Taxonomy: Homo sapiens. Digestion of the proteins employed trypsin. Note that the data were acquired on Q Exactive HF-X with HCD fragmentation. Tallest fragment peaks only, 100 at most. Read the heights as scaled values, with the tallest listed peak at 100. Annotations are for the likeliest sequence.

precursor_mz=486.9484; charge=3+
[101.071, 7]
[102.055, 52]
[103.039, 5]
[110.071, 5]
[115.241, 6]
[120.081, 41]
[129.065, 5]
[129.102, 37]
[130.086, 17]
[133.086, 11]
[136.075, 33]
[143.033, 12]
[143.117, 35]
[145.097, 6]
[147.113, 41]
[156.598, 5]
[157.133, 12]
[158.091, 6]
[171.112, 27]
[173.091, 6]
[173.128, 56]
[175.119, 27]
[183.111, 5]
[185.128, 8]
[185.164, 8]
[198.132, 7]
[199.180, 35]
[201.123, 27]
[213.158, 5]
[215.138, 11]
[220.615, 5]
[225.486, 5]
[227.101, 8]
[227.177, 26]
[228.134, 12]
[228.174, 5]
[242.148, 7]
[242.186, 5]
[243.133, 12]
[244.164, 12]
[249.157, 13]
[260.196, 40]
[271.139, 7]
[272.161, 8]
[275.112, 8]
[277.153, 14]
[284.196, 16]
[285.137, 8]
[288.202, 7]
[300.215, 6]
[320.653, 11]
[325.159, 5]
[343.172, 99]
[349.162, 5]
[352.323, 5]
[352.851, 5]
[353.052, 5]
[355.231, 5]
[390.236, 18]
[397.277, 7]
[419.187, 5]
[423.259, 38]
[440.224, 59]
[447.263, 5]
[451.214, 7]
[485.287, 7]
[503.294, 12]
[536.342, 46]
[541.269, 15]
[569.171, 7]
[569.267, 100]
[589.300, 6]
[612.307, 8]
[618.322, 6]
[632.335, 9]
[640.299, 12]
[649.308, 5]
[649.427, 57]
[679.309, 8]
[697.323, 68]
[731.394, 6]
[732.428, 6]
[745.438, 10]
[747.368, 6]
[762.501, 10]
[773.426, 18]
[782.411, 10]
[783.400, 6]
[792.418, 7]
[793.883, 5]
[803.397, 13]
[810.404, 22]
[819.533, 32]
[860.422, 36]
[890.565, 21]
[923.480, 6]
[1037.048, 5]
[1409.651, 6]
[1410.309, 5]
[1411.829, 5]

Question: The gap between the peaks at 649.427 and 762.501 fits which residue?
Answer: Difference 113.074, in line with leucine or isoleucine (L/I) (residue mass 113.084).

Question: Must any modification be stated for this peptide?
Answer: The answer is no.

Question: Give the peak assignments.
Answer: 147.11 [y1], 260.20 [y2], 423.26 [y3], 536.34 [y4], 649.43 [y5], 762.50 [y6], 819.53 [y7], 890.57 [y8], 343.17 [b3], 440.22 [b4], 220.62 [b4++], 569.27 [b5], 285.14 [b5++], 640.30 [b6], 320.65 [b6++], 697.32 [b7], 349.16 [b7++], 810.40 [b8], 923.48 [b9], 129.10 [y1-H2O], 130.09 [y1-NH3], 242.19 [y2-H2O], 325.16 [b3-H2O], 679.31 [b7-H2O], 541.27 [a5], 612.31 [a6], 782.41 [a8], 101.07 [int AG-CO], 129.07 [int AG], 143.12 [int GL-CO], 171.11 [int GL], 199.18 [int LL-CO], 227.10 [int PE], 227.18 [int LL], 242.15 [int AGL], 249.16 [int LY-CO], 277.15 [int LY], 284.20 [int GLL], 355.23 [int AGLL], 390.24 [int LLY], 397.28 [int GLLL], 102.06 [immonium E], 136.08 [immonium Y]

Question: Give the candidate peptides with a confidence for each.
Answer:
1. RADPEAGLLLYLK | 99%